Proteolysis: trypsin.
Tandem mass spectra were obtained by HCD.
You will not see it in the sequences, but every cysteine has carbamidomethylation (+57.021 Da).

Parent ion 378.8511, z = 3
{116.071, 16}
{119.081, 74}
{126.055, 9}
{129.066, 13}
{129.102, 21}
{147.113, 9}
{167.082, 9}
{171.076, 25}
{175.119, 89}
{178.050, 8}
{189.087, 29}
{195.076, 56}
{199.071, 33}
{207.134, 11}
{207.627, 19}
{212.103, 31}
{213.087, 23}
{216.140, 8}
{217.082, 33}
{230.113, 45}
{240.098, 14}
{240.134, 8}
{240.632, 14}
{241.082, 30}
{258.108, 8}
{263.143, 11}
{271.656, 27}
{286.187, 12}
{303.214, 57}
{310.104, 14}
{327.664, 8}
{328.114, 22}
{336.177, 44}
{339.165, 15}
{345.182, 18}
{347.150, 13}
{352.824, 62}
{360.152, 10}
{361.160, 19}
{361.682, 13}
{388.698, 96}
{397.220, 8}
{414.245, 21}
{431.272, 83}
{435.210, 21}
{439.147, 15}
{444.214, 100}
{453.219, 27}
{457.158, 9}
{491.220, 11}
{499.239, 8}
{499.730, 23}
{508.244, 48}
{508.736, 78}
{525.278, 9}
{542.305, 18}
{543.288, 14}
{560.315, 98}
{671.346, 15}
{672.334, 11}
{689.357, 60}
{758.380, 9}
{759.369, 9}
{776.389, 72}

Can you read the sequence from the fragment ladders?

Precursor m/z = 378.8511, charge = 3+, neutral mass = 1133.531 Da.

The y-ion series, read from the C-terminus, with a start of 19.018 (water plus a proton):
y1 175.119: +156.101 = R
y2 303.214: +128.095 = K
y3 431.272: +128.058 = Q
y4 560.315: +129.043 = E
y5 689.357: +129.042 = E
y6 776.389: +87.032 = S
Intact peptide (MH+) less the final y ion: 358.15 = residues not identified by this step

That gives <358.15>SEEQKR; these steps do not settle the rest.

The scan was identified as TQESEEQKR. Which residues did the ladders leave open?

The gap of 358.15 is TQE, calculated 358.149.
The peptide's calculated mass is 1133.531 Da.

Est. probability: 0.99
Peak assignments: 175.12: y_1 +R, 303.21: y_2 +K, 431.27: y_3 +Q, 216.14: y_3 2+, 560.32: y_4 +E, 689.36: y_5 +E, 345.18: y_5 2+, 776.39: y_6 +S, 388.70: y_6 2+, 453.22: y_7 2+ +E, 230.11: b_2 +TQ, 286.19: y_2-NH3, 414.25: y_3-NH3, 207.63: y_3-NH3 2+, 542.31: y_4-H2O, 543.29: y_4-NH3, 271.66: y_4-H2O 2+, 671.35: y_5-H2O, 672.33: y_5-NH3, 336.18: y_5-H2O 2+, 758.38: y_6-H2O, 759.37: y_6-NH3, 444.21: y_7-H2O 2+, 508.24: y_8-H2O 2+, 508.74: y_8-NH3 2+, 212.10: b_2-H2O, 213.09: b_2-NH3, 189.09: int(ES-CO), 199.07: int(ES-H2O), 217.08: int(ES), 240.10: int(QE-H2O), 258.11: int(QE)